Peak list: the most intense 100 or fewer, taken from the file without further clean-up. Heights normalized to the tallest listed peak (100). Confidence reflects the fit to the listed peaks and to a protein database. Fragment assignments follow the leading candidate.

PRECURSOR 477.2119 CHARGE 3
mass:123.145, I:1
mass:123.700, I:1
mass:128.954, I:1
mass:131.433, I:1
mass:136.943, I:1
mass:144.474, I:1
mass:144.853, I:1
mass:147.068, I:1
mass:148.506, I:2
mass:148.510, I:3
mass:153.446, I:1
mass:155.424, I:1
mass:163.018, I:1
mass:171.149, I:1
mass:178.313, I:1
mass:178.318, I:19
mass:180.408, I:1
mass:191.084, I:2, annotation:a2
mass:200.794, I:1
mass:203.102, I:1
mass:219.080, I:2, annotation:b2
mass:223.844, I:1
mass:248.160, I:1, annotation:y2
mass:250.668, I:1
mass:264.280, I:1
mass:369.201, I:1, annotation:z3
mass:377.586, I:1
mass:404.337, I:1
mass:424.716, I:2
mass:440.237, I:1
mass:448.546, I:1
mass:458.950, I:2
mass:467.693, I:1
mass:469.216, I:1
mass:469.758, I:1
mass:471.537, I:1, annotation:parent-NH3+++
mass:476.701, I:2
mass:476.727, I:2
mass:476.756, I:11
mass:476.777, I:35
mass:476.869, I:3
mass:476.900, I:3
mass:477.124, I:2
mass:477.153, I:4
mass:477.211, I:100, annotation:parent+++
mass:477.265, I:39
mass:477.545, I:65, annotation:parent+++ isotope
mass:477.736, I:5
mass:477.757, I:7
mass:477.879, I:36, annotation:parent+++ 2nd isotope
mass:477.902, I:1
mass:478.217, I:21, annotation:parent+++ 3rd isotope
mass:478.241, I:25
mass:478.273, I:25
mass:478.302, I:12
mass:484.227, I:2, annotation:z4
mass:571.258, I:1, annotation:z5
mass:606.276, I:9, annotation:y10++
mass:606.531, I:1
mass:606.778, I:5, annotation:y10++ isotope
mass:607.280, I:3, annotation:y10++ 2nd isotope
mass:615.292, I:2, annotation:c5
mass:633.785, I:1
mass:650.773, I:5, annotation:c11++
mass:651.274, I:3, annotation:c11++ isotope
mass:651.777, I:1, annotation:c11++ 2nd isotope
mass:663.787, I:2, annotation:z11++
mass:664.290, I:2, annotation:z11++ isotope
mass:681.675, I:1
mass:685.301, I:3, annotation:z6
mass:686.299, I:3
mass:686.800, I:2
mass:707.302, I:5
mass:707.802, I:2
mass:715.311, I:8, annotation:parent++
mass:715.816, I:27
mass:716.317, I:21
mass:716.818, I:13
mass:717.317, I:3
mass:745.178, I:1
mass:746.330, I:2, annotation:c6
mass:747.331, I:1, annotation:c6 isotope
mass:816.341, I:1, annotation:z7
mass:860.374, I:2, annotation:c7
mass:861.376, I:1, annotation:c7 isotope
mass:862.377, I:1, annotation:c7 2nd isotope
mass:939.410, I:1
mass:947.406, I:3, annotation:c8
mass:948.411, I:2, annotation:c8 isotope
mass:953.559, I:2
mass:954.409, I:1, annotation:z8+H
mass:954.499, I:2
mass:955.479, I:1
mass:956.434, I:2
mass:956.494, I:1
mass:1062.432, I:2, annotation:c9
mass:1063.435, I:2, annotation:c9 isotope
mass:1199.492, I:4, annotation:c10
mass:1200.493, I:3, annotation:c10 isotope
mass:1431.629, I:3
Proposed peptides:
* SMIEHMNSDHTK, probability 0.99
Modified residues: none | Mass error: +0.9 ppm | Matched intensity: 49% | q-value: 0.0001 | Observed mass: 1428.614 Da | Residues whose order the peaks leave open: I3-H5

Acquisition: The sample: organism: Homo sapiens; method: Orbitrap Fusion Lumos, trypsin digest, EThcD. Cleavage enzyme: trypsin. Fragmentation: EThcD.